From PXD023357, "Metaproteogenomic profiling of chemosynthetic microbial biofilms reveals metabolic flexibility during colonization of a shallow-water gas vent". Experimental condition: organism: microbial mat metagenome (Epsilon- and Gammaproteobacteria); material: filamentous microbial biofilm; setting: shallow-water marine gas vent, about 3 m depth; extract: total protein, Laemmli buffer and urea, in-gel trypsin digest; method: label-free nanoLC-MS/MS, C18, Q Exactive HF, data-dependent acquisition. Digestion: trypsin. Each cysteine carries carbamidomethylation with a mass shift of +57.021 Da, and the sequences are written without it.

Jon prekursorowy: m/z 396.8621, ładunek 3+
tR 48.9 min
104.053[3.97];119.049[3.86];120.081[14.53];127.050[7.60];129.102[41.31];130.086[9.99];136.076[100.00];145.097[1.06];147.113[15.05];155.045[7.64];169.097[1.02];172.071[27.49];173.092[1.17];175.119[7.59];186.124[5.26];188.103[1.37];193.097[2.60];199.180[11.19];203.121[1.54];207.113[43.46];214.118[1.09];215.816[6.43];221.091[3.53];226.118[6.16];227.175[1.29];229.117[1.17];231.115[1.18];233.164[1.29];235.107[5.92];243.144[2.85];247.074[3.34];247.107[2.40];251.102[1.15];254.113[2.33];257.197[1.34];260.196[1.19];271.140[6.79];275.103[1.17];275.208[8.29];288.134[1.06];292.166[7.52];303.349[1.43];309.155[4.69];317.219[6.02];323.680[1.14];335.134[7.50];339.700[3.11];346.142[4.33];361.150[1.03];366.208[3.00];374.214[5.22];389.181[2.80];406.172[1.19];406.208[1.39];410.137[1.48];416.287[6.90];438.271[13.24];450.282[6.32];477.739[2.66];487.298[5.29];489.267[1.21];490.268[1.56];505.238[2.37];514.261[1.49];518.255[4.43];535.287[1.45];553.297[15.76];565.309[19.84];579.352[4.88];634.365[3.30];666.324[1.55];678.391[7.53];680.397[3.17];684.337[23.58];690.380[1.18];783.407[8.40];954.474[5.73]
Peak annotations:
104.053,immonium M
129.102,y1-H2O
130.086,y1-NH3
136.076,immonium Y
147.113,y1
172.071,int. GN
186.124,int. NV-CO
193.097,int. YG-CO
203.121,int. VM-CO
207.113,a2
214.118,int. NV
221.091,int. YG
231.115,int. VM
235.107,b2
247.074,int. MD
257.197,y2-H2O
271.140,int. GNV
275.208,y2
292.166,int. YK
335.134,int. YGN
346.142,int. VMD
406.172,b4
410.137,int. MDY
438.271,y3
477.739,y8++
505.238,b5
535.287,y4-H2O
553.297,y4
666.324,y5-H2O
684.337,y5
783.407,y6
954.474,y8
Call: AYGNVMDYKK
Reliability: 0.99
Elemental formula: C53H81N13O16S
Explained intensity: 67%
Backbone bonds with an ion: 7 of 9
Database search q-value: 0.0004
Neutral mass: 1187.564 Da
Residues whose order the peaks leave open: A1-Y2, G3-N4